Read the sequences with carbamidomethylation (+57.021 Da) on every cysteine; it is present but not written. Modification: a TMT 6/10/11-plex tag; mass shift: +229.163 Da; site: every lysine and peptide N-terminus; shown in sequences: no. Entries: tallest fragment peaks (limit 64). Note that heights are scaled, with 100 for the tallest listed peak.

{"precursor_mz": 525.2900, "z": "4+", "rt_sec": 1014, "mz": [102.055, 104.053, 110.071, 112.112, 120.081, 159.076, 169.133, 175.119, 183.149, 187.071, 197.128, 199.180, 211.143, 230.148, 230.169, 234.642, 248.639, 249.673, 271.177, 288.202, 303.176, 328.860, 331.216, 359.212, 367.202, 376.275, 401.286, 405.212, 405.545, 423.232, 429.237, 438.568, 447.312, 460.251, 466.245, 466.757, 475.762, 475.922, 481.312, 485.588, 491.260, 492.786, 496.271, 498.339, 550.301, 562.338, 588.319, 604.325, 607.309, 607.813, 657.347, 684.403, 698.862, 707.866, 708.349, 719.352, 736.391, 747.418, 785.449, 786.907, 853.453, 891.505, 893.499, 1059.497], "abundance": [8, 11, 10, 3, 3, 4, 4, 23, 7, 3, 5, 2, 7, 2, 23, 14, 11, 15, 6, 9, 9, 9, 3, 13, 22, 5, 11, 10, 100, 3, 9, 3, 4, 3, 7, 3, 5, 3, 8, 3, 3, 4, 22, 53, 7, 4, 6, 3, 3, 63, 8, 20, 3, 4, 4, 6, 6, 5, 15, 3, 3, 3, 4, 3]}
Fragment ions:
mz,ion
175.119,y1
288.202,y2
401.286,y3
498.339,y4
249.673,y4++
684.403,y6
785.449,y7
359.212,b1
496.271,b2
248.639,b2++
492.786,b4++
328.860,b4+++
550.301,b5++
367.202,b5+++
607.813,b6++
405.545,b6+++
657.347,b7++
438.568,b7+++
707.866,b8++
491.260,b9+++
271.177,y2-NH3
481.312,y4-NH3
698.862,b8-H2O++
331.216,a1
159.076,int. TG
183.149,int. PL-CO
187.071,int. GE
211.143,int. PL
588.319,int. KDD
102.055,immonium E
104.053,immonium M
110.071,immonium H
230.169,whole tag
Putative IDs: {"EHMKDDVTGEPLIR": "near certain, 99%"}
PTMs: only the fixed ones; Theoretical neutral mass: 2097.1294 Da; Error: +0.7 ppm; Protein match: Adenylate kinase 2, mitochondrial (AK2, A0A8V0Z310); Protein positions: 168-181; Protein's organism: Gallus gallus; Order taken from the database: M3-K4

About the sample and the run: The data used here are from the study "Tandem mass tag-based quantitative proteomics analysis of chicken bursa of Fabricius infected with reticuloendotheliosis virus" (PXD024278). The sample derives from Gallus gallus. The sample: strain: specific-pathogen-free chicken; material: bursa of Fabricius; fraction: 5. Enzyme: trypsin. Precursors were fragmented using HCD; instrument: Q Exactive Plus.